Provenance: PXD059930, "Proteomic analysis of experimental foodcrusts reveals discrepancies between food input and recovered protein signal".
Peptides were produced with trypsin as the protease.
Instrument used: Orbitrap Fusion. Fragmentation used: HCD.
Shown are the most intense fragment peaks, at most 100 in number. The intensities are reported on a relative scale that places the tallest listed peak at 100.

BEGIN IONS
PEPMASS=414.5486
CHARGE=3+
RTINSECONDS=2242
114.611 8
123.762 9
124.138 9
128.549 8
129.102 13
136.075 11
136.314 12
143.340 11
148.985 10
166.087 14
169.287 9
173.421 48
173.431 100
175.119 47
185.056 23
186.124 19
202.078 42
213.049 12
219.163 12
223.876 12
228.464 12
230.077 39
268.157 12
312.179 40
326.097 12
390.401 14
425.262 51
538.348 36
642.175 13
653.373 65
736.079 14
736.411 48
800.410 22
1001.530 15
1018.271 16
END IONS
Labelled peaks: y1+ +R 175.12, y2+ +H 312.18, y3+ +L 425.26, y4+ +I 538.35, y5+ +D 653.37, y6+ +M[Oxidation] 800.41, y6-CH4SO+ 736.41
Best candidate: IDNVM[Oxidation]DILHR
Match confidence: 0.99
Also possible: none found
Mods: oxidation on M5; Calculated monoisotopic mass: 1240.6234 Da; Precursor error: +0.5 ppm; Share of listed intensity explained: 37%; Backbone bonds with an ion: 6 of 9; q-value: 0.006; Neutral mass: 1240.624 Da